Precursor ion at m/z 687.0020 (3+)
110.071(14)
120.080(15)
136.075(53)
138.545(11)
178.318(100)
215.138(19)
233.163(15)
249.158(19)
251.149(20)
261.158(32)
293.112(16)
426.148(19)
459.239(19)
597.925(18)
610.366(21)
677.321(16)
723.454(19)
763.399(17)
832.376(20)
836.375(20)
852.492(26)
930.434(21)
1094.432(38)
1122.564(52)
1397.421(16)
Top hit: RIM(ox)ENDGM(ox)DLEIIVNHK (0.90)
Mods: oxidation on M3 and oxidation on M8
Elemental formula: C85H143N25O30S2
Explained intensity: 22%
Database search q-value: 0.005
Order not fixed by the main ion series: R1-G7, M8-D9, I13-K17
Labelled peaks:
immonium H: 110.071
y5: 610.366
y6: 723.454
b7: 832.376
y7: 852.492
b9: 1094.432

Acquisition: Species in the dataset: Yarrowia lipolytica and Rhodotorula toruloides. Sample conditions: strain: IFO0880; material: cells; method: label-free data-dependent acquisition, Orbitrap Fusion Lumos. Enzyme used for proteolysis: trypsin. MS2 fragmentation method: HCD.